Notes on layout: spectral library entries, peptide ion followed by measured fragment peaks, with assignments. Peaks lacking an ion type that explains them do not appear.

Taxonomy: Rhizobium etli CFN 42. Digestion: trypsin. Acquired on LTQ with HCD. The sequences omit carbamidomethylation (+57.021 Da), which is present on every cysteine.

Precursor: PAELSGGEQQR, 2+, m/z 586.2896
141.103	44	a(2)
169.098	60	b(2)
175.119	11	y(1)
183.113	1	internal LS-H2O
201.088	6	internal AE
201.124	2	internal LS
215.140	2	internal EL-CO
225.124	2	internal EL-H2O
243.134	3	internal EL
270.145	6	a(3)
298.140	95	b(3)
314.172	2	internal AEL
381.181	1	y(7)(2+)
383.229	9	a(4)
411.225	15	b(4)
431.237	6	y(3)
470.260	3	a(5)
480.245	3	b(5)-H2O
498.258	8	b(5)
560.278	3	y(4)
577.286	4	precursor-H2O(2+)
577.779	7	precursor-NH3(2+)
617.301	8	y(5)
674.323	42	y(6)
743.344	3	y(7)-H2O
744.331	3	y(7)-NH3
761.355	100	y(7)
857.416	2	y(8)-NH3
874.439	49	y(8)
985.468	8	y(9)-H2O
986.461	9	y(9)-NH3
1003.482	58	y(9)
1056.502	2	y(10)-H2O
1057.499	3	y(10)-NH3
1074.519	43	y(10)
Confidence: very high

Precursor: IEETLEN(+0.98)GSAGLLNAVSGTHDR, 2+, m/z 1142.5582
175.119	30	y(1)
213.087	8	internal ET-H2O
215.140	31	a(2)
231.098	7	internal ET
243.135	56	b(2)
259.093	11	internal EE
290.146	15	y(2)
342.130	20	internal EET-H2O
344.182	18	a(3)
360.141	17	internal EET
372.177	30	b(3)
427.204	16	y(3)
445.229	8	a(4)
455.215	49	b(4)-H2O
473.225	49	b(4)
528.254	7	y(4)
568.299	18	b(5)-H2O
585.275	34	y(5)
672.307	100	y(6)
697.344	7	b(6)-H2O
715.354	12	b(6)
727.874	8	y(15)(2+)
771.377	36	y(7)
785.391	9	y(16)(2+)
830.380	8	b(7)
842.415	37	y(8)
849.907	10	y(17)(2+)
906.450	6	y(18)(2+)
939.425	6	y(9)-NH3
956.456	67	y(9)
1069.540	63	y(10)
1133.554	12	precursor-H2O(2+)
1134.056	19	precursor-NH3(2+)
1182.626	22	y(11)
1239.646	63	y(12)
1310.685	42	y(13)
1397.715	34	y(14)
1454.738	80	y(15)
1551.752	8	y(16)-H2O
1552.748	18	y(16)-NH3
1569.765	92	y(16)
1680.800	8	y(17)-H2O
1681.797	14	y(17)-H2O iso1
1698.807	41	y(17)
1811.898	6	y(18)
1812.895	9	y(18) iso1
Confidence: very high